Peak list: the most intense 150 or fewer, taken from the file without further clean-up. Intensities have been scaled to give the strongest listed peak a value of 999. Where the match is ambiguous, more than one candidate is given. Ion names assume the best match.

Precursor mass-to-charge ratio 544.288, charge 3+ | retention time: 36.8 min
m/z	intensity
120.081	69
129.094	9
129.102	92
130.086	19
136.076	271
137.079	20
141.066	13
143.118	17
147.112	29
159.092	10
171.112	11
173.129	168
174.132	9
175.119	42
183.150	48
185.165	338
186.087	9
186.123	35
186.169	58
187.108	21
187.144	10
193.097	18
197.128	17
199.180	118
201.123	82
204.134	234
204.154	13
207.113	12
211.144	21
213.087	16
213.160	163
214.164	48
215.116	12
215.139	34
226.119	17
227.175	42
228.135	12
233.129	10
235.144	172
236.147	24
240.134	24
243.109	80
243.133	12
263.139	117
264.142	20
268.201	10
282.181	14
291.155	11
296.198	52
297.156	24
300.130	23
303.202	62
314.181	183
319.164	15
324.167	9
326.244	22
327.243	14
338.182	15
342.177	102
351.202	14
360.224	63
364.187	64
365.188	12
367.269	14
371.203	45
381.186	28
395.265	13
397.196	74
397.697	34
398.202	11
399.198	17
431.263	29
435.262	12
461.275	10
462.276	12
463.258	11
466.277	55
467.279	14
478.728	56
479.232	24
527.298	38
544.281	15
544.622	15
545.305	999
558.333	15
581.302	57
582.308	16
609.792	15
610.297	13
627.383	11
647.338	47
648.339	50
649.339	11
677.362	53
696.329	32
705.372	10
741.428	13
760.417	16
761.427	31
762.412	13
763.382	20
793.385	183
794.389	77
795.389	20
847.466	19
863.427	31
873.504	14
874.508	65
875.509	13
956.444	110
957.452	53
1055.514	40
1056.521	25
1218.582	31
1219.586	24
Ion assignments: 175.119 y1 +R | 338.182 y2 +Y | 466.277 y3 +K | 581.302 y4 +D | 291.155 y4(2+) | 696.329 y5 +D | 793.385 y6 +P | 397.196 y6(2+) | 956.444 y7 +Y | 478.728 y7(2+) | 1055.514 y8 +V | 1218.582 y9 +Y | 609.792 y9(2+) | 213.160 b2 +VL | 647.338 b11(2+) | 296.198 b3-H2O | 395.265 b4-H2O | 558.333 b5-H2O | 185.165 a2 | 364.187 internal-TVY | 463.258 internal-TVYV | 136.076 imm(Y) | 137.079 imm(Y) 13C | 186.169 a2 13C | 214.164 b2 13C | 365.188 internal-TVY 13C | 397.697 y6(2+) 13C | 398.202 y6(2+) 13C2 | 467.279 y3 13C | 479.232 y7(2+) 13C | 582.308 y4 13C | 610.297 y9(2+) 13C | 794.389 y6 13C | 795.389 y6 13C2 | 957.452 y7 13C | 1056.521 y8 13C | 1219.586 y9 13C
Call: VLTVYVYPDDKYR
Reliability: firm
PTMs: none; Formula: C77H115N17O22; Calculated mass: 1629.8403 Da; Share of listed intensity explained: 36%; Bond coverage: 10 of 12; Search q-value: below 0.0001; Source protein: Delta-1-pyrroline-5-carboxylate dehydrogenase, mitochondrial (Aldh4a1, Q8CHT0); Protein positions: 451-463; Measured neutral mass: 1629.842 Da; Peptide ends: one end was not made by the enzyme; Order not shown by the fragments: V1-L2, T3-V4

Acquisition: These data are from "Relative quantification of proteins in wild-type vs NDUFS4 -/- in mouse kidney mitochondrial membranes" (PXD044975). Species sampled: Mus musculus. Protein digestion was performed with trypsin. The fragmentation method was HCD, and the measurements were made on Q Exactive HF.